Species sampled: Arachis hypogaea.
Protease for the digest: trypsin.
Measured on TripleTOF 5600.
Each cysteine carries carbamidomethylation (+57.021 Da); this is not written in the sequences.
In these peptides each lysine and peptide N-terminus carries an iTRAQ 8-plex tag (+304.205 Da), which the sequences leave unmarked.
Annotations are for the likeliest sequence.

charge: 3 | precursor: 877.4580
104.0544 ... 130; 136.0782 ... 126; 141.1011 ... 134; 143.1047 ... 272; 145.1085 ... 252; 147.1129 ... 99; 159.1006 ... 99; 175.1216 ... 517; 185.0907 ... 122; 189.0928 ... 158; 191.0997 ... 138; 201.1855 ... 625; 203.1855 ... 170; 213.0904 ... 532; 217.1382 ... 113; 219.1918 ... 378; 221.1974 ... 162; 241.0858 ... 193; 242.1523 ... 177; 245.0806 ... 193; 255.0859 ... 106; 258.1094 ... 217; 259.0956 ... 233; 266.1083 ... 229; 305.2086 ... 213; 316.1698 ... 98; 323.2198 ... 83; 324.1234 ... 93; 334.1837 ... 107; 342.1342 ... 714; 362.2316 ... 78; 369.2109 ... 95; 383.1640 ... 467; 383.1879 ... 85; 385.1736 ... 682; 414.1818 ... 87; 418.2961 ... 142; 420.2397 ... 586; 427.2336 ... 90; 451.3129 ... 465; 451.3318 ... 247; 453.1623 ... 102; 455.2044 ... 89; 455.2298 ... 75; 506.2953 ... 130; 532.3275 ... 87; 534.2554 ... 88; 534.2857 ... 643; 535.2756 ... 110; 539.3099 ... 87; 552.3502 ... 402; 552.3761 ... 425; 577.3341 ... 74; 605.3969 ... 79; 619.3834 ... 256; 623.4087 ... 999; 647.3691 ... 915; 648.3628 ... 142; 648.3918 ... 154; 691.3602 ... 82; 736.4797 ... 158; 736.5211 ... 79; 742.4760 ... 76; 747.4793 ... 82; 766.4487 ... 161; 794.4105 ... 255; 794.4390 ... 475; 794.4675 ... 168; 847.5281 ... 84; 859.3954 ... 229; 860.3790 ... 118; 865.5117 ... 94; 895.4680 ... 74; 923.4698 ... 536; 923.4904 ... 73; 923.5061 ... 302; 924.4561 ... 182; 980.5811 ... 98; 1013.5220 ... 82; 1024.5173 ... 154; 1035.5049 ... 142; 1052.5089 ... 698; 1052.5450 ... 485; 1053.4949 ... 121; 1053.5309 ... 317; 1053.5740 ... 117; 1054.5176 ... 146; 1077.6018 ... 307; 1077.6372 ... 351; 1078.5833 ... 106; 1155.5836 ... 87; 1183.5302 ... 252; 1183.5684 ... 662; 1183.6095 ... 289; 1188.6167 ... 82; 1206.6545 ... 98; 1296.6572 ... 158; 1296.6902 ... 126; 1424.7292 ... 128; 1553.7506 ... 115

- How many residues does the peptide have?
  Residue count: 17.

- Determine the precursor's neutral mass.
  It comes to 2629.352 Da, via (m/z − 1.00728) × 3.

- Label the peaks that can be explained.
  451.31: y1, 552.38: y2, 623.41: y3, 736.48: y4, 1077.60: y7, 539.31: y7^2, 1206.65: y8, 420.24: b1, 534.29: b2, 647.37: b3, 794.44: b4, 923.47: b5, 1052.51: b6, 1183.57: b7, 1296.66: b8, 1424.73: b9, 1553.75: b10, 605.40: y3-18, 847.53: y5-18, 1035.50: b6-17, 506.30: a2, 619.38: a3, 104.05: M immonium

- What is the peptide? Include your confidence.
  DNLFEEMLQEPDEIATK (prob. 99%)

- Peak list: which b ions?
  b1, b2, b3, b4, b5, b6, b7, b8, b9 and b10.

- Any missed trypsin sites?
  No site was missed.

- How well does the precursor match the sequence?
  Referenced to the computed m/z of 877.4542, the error is +4.4 ppm.

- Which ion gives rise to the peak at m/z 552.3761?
  m/z 552.3761 corresponds to y2, i.e. the last 2 residues (TK), charge 1+.